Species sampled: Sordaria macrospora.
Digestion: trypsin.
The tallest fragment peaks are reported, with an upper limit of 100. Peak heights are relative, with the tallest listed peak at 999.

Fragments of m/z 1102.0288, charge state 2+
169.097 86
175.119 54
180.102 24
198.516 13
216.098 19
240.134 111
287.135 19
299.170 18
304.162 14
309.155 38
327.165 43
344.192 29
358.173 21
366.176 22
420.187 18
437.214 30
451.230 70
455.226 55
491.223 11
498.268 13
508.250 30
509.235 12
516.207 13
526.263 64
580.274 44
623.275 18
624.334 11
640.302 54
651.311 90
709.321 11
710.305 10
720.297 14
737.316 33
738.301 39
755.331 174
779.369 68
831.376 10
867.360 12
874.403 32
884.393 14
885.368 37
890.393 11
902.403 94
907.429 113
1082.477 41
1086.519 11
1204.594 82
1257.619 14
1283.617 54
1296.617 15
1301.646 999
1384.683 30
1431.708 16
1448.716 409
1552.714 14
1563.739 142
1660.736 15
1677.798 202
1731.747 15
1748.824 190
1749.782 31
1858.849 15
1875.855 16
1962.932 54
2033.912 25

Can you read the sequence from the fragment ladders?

Precursor m/z 1102.0288, charge 2+, neutral mass 2202.043 Da.

y ladder, starting at 19.018 for water plus a proton, read from the C-terminus:
y1 175.119: +156.101 = R
y2 304.162: +129.043 = E
y3 451.230: +147.068 = F
y4 580.274: +129.044 = E
y5 651.311: +71.037 = A
y6 779.369: +128.058 = Q
y7 907.429: +128.060 = Q
y 1204.594: +297.165 = a gap that this step does not resolve
y 1301.646: +97.052 = P
y 1448.716: +147.070 = F
y 1563.739: +115.023 = D
y 1677.798: +114.059 = N
y 1748.824: +71.026 = A
From the last y ion up to MH+: 454.23 = a gap that this step does not resolve

b-ion ladder, read starting at the N-terminus, from a single proton (1.007):
b2 169.097: +168.090 = tentatively A + P, order unknown
b3 240.134: +71.037 = A
b4 327.165: +87.031 = S
b5 455.226: +128.061 = Q
b6 526.263: +71.037 = A
b7 640.302: +114.039 = N
b8 755.331: +115.029 = D
b9 902.403: +147.072 = F
b 1296.617: +394.214 = a gap that this step does not resolve

Partial sequence: [168.090 Da]ASQANDFP[297.165 Da]QQAEFER.

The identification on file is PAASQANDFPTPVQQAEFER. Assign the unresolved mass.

Gap 168.090 -> PA (168.090)
Gap 297.165 -> TPV (297.169)
The whole peptide comes to 2202.034 Da, against 2202.043 measured.

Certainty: near certain, 99%
Peak labels: 1301.65 [y11] | 1448.72 [y12] | 1677.80 [y14] | 1748.82 [y15] | 755.33 [b8] | 1563.74 [y13] | 907.43 [y7] | 240.13 [b3] | 902.40 [b9] | 651.31 [y5] | 169.10 [b2] | 1204.59 [y10] | 451.23 [y3] | 779.37 [y6] | 526.26 [b6] | 455.23 [b5] | 175.12 [y1] | 640.30 [b7] | 580.27 [y4] | 327.17 [b4] | 738.30 [b8-NH3] | 309.16 [b4-H2O] | 885.37 [b9-NH3] | 737.32 [b8-H2O] | 874.40 [a9] | 437.21 [b5-H2O] | 508.25 [b6-H2O] | 358.17 [int. AASQ] | 216.10 [int. SQ] | 287.14 [y2-NH3] | 299.17 [a4] | 623.28 [b7-NH3] | 1431.71 [y12-NH3] | 1296.62 [b13] | 304.16 [y2] | 884.39 [b9-H2O] | 498.27 [a6] | 509.24 [b6-NH3] | 890.39 [y7-NH3] | 1086.52 [y9-NH3]